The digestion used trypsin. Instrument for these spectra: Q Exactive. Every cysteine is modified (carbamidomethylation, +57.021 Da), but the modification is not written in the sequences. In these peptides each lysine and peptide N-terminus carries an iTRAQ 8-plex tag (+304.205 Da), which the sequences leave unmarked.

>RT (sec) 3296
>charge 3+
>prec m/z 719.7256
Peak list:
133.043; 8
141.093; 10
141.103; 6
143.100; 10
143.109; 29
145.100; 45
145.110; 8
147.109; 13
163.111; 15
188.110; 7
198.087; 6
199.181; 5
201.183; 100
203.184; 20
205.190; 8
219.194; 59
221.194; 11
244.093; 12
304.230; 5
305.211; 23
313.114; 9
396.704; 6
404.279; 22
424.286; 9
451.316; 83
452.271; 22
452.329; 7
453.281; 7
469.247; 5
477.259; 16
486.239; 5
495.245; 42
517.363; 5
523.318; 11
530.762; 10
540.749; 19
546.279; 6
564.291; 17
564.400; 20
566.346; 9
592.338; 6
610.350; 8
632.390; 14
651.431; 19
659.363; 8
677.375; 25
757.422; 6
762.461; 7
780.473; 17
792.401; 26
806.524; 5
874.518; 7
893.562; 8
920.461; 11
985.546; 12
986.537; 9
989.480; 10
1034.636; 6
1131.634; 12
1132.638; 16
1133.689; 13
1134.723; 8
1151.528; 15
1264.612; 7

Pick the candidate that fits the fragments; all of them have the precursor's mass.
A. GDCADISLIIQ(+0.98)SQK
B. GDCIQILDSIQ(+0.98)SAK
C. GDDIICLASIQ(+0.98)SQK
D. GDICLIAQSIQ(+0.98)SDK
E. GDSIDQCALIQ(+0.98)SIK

Result: E, GDSIDQCALIQ(+0.98)SIK. b and y ions matched: 3 for A, 2 for B, 2 for C, 3 for D and 12 for E.

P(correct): 0.99
Matched peaks: 451.316: y1; 792.401: b5; 677.375: b4; 305.211: cleaved tag; 564.400: y2; 651.431: y3; 564.291: b3; 780.473: y4; 477.259: b2; 1151.528: b8; 920.461: b6; 133.043: immonium C(cam); 610.350: y8-H2O 2+; 659.363: b4-H2O; 893.562: y5; 762.461: y4-H2O; 1264.612: b9; 546.279: b3-H2O